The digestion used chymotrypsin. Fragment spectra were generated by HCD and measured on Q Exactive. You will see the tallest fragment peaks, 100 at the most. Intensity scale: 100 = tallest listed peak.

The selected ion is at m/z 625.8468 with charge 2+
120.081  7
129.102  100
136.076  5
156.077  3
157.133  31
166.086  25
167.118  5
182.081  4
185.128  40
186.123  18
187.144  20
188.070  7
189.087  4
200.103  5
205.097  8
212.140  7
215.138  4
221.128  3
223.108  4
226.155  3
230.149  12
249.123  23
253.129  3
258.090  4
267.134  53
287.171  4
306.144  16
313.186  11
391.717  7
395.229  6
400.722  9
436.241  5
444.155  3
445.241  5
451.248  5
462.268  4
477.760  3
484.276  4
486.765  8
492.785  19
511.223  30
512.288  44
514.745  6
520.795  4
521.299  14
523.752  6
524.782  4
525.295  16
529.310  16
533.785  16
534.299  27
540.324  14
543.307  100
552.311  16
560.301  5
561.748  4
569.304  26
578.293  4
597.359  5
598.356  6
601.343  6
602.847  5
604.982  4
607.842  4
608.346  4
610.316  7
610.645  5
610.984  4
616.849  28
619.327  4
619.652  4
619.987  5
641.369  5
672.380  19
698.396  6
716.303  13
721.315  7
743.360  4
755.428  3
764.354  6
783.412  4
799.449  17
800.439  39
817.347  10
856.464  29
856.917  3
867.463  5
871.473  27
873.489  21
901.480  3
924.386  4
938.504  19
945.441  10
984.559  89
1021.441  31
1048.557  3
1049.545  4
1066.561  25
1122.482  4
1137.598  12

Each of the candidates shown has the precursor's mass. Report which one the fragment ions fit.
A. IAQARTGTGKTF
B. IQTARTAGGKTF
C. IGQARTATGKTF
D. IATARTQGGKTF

Choice A, IAQARTGTGKTF. Matched b and y ion counts: 19 for A, 10 for B, 11 for C and 13 for D.

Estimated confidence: 0.99
Ion assignments: 166.086 (y1 +F); 267.134 (y2 +T); 395.229 (y3 +K); 610.316 (y6 +GTG); 867.463 (y8 +RT); 938.504 (y9 +A); 1066.561 (y10 +Q); 533.785 (y10²⁺); 1137.598 (y11 +A); 569.304 (y11²⁺); 185.128 (b2 +IA); 313.186 (b3 +Q); 540.324 (b5 +AR); 641.369 (b6 +T); 698.396 (b7 +G); 856.464 (b9 +TG); 984.559 (b10 +K); 492.785 (b10²⁺); 543.307 (b11²⁺ +T); 249.123 (y2-H2O); 1048.557 (y10-H2O); 1049.545 (y10-NH3); 524.782 (y10-H2O²⁺); 560.301 (y11-H2O²⁺); 167.118 (b2-H2O); 534.299 (b11-H2O²⁺); 157.133 (a2); 186.123 (int. GK); 200.103 (int. AQ); 212.140 (int. KT-H2O); 230.149 (int. KT); 287.171 (int. TGK); 120.081 (immonium F)